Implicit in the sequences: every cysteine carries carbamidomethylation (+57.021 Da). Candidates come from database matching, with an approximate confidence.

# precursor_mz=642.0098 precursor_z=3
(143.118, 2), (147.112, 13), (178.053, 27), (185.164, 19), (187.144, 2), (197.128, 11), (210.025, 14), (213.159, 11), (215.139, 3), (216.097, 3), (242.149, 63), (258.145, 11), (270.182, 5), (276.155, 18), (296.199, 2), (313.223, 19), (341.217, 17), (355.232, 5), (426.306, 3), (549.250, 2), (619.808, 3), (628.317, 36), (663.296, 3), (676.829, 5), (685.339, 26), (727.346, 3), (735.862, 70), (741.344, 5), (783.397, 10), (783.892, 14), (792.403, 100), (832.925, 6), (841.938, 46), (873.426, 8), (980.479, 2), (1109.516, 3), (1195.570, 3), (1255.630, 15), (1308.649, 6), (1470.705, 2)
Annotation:
y1	147.11
y2	276.16
y5	549.25
y6	663.30
y8	873.43
y11	1255.63
y11^2	628.32
y12^2	685.34
y13	1470.71
y13^2	735.86
y14^2	792.40
y15^2	841.94
b3	242.15
b4	341.22
y2-H2O	258.15
y11-NH3^2	619.81
y12-NH3^2	676.83
y13-NH3^2	727.35
y14-H2O^2	783.40
y14-NH3^2	783.89
y15-H2O^2	832.93
a4	313.22
int. LV-CO	185.16
int. LT-CO	187.14
int. LT-H2O	197.13
int. LV	213.16
int. LT	215.14
int. TN	216.10
int. GLV	270.18
Best candidate: AGLVLTNPERPINSGEEK (confidence 0.99)
PTMs: none | Formula: C82H138N24O29 | Calculated monoisotopic mass: 1923.0062 Da | Error: +0.7 ppm | Matched intensity: 88% | Bonds covered: 10 of 17 | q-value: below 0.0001 | Taxon: Amycolatopsis mediterranei | Precursor neutral mass: 1923.008 Da | Order not fixed by the main ion series: A1-L3, P8-R10, P11-I12, S14-E16

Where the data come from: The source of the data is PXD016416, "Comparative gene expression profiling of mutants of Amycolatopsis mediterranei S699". Species: Amycolatopsis mediterranei S699. The sample: material: cells. Proteins were digested with trypsin. Acquired on Q Exactive.